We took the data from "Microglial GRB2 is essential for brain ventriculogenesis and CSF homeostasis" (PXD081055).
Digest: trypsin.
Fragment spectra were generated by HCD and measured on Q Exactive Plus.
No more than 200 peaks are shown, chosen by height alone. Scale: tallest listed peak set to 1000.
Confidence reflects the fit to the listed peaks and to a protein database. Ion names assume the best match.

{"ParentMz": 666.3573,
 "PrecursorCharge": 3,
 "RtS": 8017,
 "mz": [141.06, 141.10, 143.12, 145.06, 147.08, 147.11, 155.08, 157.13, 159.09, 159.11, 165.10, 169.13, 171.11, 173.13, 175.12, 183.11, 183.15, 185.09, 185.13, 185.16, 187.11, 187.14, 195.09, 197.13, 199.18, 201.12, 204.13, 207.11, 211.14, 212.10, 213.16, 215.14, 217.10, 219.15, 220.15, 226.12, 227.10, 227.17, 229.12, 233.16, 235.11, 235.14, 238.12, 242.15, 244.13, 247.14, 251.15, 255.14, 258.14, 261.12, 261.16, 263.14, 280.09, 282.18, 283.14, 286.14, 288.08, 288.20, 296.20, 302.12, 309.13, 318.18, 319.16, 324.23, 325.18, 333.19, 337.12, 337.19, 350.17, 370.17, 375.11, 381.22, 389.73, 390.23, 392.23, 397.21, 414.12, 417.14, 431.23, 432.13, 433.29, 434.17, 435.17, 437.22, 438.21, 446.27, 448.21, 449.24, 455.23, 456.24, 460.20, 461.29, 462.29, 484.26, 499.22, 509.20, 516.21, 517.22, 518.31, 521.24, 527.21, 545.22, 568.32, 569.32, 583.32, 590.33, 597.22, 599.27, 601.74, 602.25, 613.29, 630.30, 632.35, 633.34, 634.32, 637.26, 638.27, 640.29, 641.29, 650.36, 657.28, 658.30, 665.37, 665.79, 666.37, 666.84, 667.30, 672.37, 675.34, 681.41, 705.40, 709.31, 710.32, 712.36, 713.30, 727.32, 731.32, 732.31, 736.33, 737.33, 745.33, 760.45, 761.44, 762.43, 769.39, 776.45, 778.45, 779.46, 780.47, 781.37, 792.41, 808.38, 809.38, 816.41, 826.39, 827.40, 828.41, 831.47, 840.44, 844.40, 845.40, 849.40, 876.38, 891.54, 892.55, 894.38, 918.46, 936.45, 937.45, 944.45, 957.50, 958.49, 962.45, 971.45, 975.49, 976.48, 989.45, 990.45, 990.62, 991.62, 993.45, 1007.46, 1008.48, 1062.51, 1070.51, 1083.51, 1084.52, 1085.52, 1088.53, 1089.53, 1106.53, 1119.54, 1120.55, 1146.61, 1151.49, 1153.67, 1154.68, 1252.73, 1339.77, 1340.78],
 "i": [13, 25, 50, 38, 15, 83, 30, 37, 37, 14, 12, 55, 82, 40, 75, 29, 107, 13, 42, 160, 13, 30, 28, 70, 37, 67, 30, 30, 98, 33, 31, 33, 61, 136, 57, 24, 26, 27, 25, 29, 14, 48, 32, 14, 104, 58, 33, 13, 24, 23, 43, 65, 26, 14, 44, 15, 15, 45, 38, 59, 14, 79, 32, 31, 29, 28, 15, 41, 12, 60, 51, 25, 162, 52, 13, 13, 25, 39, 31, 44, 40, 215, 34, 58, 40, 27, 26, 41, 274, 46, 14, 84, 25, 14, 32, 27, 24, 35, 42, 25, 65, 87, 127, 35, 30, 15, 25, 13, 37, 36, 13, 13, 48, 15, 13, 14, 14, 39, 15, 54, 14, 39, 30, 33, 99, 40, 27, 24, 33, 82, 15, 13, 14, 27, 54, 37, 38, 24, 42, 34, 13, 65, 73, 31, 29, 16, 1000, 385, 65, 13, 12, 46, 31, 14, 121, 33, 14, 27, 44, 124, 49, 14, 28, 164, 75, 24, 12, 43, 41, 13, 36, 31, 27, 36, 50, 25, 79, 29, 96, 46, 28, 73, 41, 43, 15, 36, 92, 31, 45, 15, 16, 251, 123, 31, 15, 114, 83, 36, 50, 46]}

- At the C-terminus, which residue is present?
  K, that is, lysine.

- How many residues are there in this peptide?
  The peptide has 19 residues.

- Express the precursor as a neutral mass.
  Taking the proton mass 1.00728 off the m/z and then multiplying by 3 gives 1996.050 Da.

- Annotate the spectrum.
  147.11 is y1 +K, 261.16 is y2 +N, 318.18 is y3 +G, 455.23 is y4 +H, 568.32 is y5 +I, 681.41 is y6 +L, 778.45 is y7 +P, 389.73 is y7 2+, 891.54 is y8 +I, 446.27 is y8 2+, 1153.67 is y10 +YV, 1252.73 is y11 +V, 1339.77 is y12 +S, 171.11 is b2 +LG, 258.14 is b3 +S, 545.22 is b6 +GDD, 658.30 is b7 +I, 745.33 is b8 +S, 844.40 is b9 +V, 1007.46 is b10 +Y, 1106.53 is b11 +V, 244.13 is y2-NH3, 437.22 is y4-H2O, 438.21 is y4-NH3, 761.44 is y7-NH3, 381.22 is y7-NH3 2+, 527.21 is b6-H2O, 640.29 is b7-H2O, 727.32 is b8-H2O, 826.39 is b9-H2O, 989.45 is b10-H2O, 1088.53 is b11-H2O, 143.12 is a2, 517.22 is a6, 816.41 is a9, 145.06 is internal-GS, 159.11 is internal-SV-CO, 173.13 is internal-IS-CO, 183.11 is internal-IS-H2O, 183.15 is internal-IP-CO, 185.16 is internal-VI-CO, 187.11 is internal-SV, 195.09 is internal-HG, 199.18 is internal-LI-CO, 201.12 is internal-IS, 211.14 is internal-IP, 213.16 is internal-VI, 227.17 is internal-LI, 229.12 is internal-DI, 235.14 is internal-VY-CO, 251.15 is internal-IH, 263.14 is internal-VY, 288.08 is internal-GDD, 309.13 is internal-HGN, 324.23 is internal-IPL, 350.17 is internal-SVY, 375.11 is internal-SGDD, 449.24 is internal-SVYV, 461.29 is internal-PLIH, 518.31 is internal-PLIHG, 632.35 is internal-PLIHGN, 390.23 is y7 2+ 13C, 456.24 is y4 13C, 462.29 is internal-PLIH 13C, 569.32 is y5 13C, 641.29 is b7-H2O 13C, 779.46 is y7 13C, 780.47 is y7 13C2, 827.40 is b9-H2O 13C, 892.55 is y8 13C, 1089.53 is b11-H2O 13C, 1154.68 is y10 13C, 1340.78 is y12 13C

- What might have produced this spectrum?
  LGSGDDISVYVIPLIHGNK
Probability correct: 90%